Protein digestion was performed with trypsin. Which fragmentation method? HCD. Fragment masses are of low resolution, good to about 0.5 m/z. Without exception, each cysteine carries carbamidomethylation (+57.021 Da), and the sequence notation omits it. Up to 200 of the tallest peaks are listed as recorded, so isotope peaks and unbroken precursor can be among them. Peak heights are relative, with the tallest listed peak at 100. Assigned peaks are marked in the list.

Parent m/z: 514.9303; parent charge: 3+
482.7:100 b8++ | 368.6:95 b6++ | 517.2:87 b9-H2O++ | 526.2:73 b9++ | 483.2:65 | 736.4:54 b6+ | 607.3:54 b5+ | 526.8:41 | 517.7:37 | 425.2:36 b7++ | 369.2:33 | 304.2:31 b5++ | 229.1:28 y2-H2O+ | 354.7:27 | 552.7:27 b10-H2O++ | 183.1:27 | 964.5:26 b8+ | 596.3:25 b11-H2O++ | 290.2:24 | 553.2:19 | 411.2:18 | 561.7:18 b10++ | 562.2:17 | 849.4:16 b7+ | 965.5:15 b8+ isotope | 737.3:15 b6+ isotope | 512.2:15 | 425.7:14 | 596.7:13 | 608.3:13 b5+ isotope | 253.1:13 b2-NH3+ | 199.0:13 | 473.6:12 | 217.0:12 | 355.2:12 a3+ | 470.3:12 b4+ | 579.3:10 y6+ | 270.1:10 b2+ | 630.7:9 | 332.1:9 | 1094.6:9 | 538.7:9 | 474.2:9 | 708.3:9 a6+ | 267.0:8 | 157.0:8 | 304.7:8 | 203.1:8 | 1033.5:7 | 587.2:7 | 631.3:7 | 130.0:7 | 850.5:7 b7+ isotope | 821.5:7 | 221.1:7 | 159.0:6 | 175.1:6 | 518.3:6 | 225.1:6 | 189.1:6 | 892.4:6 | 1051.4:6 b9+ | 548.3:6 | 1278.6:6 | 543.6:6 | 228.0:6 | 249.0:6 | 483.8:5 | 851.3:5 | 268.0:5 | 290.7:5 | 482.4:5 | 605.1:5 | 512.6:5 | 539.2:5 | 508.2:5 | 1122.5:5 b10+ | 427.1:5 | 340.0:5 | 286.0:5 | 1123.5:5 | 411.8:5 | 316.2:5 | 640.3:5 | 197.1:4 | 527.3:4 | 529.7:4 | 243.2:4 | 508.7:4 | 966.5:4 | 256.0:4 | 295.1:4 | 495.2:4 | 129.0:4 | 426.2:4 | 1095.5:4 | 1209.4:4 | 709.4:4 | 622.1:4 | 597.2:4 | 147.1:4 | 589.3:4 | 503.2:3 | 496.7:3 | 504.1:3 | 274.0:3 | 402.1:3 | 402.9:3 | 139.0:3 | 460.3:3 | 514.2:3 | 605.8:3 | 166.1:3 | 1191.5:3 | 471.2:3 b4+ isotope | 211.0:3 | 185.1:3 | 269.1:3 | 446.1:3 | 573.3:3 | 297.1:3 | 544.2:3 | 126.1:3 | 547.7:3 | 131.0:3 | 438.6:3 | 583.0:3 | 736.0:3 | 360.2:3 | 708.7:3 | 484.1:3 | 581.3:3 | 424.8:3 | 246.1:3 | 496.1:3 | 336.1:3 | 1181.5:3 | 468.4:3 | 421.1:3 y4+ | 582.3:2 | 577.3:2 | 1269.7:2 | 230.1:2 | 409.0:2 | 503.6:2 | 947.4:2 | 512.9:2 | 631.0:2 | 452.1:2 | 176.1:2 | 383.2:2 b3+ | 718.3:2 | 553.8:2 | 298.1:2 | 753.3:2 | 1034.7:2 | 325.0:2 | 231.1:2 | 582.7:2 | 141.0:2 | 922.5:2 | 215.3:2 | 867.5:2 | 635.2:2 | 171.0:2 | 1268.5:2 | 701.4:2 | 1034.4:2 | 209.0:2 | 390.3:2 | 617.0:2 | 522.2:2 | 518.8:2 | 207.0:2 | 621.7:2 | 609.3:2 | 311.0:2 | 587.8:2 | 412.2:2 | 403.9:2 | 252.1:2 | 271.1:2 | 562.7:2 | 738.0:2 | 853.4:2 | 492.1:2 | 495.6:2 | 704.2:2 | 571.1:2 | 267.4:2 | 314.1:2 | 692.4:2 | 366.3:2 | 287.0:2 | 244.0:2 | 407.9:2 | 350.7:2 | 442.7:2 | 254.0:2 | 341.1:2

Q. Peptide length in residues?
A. Its length is 14 residues.

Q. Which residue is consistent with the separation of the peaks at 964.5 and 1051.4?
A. The spacing comes out at 86.9. That corresponds to serine (S), residue mass 87.0.

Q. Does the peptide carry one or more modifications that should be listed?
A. No reportable modification.

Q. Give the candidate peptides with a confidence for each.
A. IRISHELDSASSEV
ID confidence: very strong, 99%
Close rivals: none found

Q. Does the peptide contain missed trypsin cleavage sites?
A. Cleavage did not occur after R2; the total is 1.

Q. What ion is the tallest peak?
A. m/z: 482.7 | Ion: b8++ | Description: the first 8 residues (IRISHELD), charge 2+